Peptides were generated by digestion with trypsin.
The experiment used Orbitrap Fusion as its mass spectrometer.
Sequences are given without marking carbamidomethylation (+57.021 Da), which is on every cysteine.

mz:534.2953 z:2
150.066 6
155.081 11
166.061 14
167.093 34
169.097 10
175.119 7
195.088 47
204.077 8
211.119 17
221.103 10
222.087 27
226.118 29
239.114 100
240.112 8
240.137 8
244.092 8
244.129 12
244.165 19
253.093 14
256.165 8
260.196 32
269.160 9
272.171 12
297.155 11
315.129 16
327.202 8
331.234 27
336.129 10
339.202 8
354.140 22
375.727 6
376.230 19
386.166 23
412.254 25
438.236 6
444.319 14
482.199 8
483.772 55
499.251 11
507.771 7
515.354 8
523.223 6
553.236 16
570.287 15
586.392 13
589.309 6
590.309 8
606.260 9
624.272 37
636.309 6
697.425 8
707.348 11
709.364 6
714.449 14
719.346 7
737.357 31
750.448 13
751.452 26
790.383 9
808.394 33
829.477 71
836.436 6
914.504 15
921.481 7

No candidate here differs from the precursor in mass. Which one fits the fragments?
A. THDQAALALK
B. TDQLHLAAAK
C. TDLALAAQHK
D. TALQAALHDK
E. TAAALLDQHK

Option A.

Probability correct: 99%
Assigned peaks: 211.119 -> a2; 221.103 -> b2-H2O; 239.114 -> b2; 244.092 -> internal-DQ; 253.093 -> internal-HD; 256.165 -> internal-AAL; 260.196 -> y2; 315.129 -> internal-DQA; 327.202 -> internal-AALA; 331.234 -> y3; 336.129 -> b3-H2O; 354.140 -> b3; 386.166 -> internal-DQAA; 444.319 -> y4; 482.199 -> b4; 483.772 -> y9++; 515.354 -> y5; 553.236 -> b5; 586.392 -> y6; 606.260 -> b6-H2O; 624.272 -> b6; 697.425 -> y7-NH3; 709.364 -> a7; 714.449 -> y7; 719.346 -> b7-H2O; 737.357 -> b7; 790.383 -> b8-H2O; 808.394 -> b8; 829.477 -> y8; 921.481 -> b9